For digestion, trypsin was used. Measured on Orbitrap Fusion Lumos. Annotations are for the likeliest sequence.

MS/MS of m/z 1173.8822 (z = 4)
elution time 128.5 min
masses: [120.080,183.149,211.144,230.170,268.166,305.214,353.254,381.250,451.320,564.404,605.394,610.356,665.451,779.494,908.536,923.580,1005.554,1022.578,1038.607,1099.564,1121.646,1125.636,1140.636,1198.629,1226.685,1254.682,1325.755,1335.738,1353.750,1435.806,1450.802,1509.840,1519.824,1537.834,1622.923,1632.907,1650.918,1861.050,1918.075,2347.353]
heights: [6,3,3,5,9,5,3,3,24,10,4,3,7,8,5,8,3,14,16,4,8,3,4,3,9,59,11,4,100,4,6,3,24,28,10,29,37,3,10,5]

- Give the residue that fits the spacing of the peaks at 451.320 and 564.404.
  Difference 113.084, in line with leucine or isoleucine (L/I) (residue mass 113.084).

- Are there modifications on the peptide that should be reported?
  Yes, it carries a TMTpro tag on the N-terminus, a TMTpro tag on K1 and a TMTpro tag on K36.

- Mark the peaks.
  451.320 y1 +K[TMTpro]
564.404 y2 +L
665.451 y3 +T
779.494 y4 +N
908.536 y5 +E
1022.578 y6 +N
1121.646 y7 +V
1435.806 y10 +SNL
923.580 b3 +[TMTpro]-K[TMTpro]AD
1038.607 b4 +D
1125.636 b5 +S
1254.682 b6 +E
1353.750 b7 +V
1450.802 b8 +P
1537.834 b9 +S
1650.918 b10 +L
1861.050 b12 +PL
1918.075 b13 +G
381.250 y4-H2O^2
1005.554 y6-NH3
1335.738 b7-H2O
1519.824 b9-H2O
1632.907 b10-H2O
1226.685 a6
1325.755 a7
1509.840 a9
1622.923 a10
183.149 LP-CO internal
211.144 LP internal
268.166 PLG internal
120.080 F immonium
305.214 tag ion

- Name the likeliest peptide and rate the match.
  {"[TMTpro]-K[TMTpro]ADDSEVPSLPLGLTGAFEDTSFASLSNLVNENTLK[TMTpro]": "near certain, 99%"}